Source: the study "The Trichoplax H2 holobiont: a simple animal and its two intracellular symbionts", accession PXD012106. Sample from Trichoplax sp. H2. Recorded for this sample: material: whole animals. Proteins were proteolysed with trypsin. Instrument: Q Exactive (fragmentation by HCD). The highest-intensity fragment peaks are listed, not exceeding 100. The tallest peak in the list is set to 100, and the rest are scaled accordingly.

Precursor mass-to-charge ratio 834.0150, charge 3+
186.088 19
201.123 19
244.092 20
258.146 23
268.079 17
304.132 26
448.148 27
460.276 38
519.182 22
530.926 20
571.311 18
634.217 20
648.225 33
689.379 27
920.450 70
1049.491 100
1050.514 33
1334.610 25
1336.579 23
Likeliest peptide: NADM[Oxidation]AEDM[Oxidation]QQDAVEC[Carbamidomethyl]ATQALEK 0.90
Calculated mass: 2499.0200 Da; Mass error: +1.3 ppm; Precursor neutral mass: 2499.023 Da
Fragment matches: b2 = 186.088 | internal QD = 244.092 | y2-H2O = 258.146 | b4 = 448.148 | y4 = 460.276 | b5 = 519.182 | y5-NH3 = 571.311 | b6 = 648.225 | y6 = 689.379 | y8 = 920.450 | y9 = 1049.491 | y12 = 1334.610